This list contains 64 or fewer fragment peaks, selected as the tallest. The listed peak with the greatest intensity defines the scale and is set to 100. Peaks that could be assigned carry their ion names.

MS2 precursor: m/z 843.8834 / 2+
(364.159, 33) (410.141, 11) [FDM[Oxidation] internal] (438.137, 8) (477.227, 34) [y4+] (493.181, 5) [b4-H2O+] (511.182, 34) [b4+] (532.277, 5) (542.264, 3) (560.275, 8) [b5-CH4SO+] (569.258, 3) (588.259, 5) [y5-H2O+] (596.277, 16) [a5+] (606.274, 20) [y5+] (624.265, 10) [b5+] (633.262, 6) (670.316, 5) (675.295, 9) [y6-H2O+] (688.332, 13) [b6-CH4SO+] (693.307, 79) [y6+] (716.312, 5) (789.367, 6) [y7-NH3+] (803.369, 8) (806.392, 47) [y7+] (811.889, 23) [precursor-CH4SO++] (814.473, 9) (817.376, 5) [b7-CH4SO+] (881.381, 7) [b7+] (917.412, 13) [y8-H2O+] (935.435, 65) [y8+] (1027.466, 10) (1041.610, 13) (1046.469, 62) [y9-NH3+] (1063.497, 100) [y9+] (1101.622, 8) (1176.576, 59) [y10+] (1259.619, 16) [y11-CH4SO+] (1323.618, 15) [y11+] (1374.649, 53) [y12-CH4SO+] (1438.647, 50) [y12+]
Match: TFDM[Oxidation]IQEISESENK - secure
PTMs: oxidation on M4 | Theoretical neutral mass: 1685.7454 Da | Error: +4.0 ppm | Bonds covered: 9 of 13 | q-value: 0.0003 | Order not fixed by the main ion series: T1-F2, S11-K14

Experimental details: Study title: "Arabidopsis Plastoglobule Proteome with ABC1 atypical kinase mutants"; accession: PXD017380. Origin (species): Arabidopsis thaliana. Sample details: strain: Col-0; time: 2.5 weeks growth; medium: soil, 16 hour photoperiod. For digestion, trypsin was used. The experiment used Q Exactive as its mass spectrometer.